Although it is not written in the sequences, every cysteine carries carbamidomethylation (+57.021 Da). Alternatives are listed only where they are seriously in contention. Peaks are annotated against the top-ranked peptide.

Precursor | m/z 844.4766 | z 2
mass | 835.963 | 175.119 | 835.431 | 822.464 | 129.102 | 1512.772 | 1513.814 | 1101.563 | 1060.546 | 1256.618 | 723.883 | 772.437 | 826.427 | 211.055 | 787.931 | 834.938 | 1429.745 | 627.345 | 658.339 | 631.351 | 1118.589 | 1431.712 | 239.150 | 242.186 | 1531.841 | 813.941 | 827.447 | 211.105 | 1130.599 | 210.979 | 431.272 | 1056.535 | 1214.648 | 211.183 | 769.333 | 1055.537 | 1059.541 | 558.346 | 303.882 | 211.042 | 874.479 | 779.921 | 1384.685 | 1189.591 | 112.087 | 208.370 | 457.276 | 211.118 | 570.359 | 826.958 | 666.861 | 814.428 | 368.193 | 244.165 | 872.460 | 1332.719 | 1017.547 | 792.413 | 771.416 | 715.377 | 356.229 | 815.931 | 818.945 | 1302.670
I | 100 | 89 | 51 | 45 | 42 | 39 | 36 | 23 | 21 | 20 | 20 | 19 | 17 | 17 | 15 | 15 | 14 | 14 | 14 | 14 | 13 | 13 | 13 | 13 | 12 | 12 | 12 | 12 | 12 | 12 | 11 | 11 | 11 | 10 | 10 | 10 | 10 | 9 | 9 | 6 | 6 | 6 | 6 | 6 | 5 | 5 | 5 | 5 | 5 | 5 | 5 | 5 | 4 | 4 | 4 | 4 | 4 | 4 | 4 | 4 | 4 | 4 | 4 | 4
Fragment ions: 175.119 [y1], 558.346 [y4], 1017.547 [y8], 1118.589 [y9], 1332.719 [y11], 666.861 [y11^2], 723.883 [y12^2], 787.931 [y13^2], 242.186 [b2], 356.229 [b3], 457.276 [b4], 570.359 [b5], 1130.599 [b10], 1513.814 [b13], 771.416 [y6-17], 872.460 [y7-17], 1101.563 [y9-17], 1214.648 [y10-17], 1429.745 [y12-17], 715.377 [y12-17^2], 835.963 [precursor-17^2], 112.087 [immonium R-17]
Best match: LKNTLTQTTENLRR
Estimated probability: 0.99
Measured neutral mass: 1686.939 Da

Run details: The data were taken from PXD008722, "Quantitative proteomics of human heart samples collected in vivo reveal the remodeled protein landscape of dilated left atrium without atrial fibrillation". Biological source: Homo sapiens. Recorded for this sample: material: right atrium biopsy; clinical group: mitral valve regurgitation; fraction: 1. Proteolysis: trypsin. Instrument: Q Exactive; fragmentation: HCD.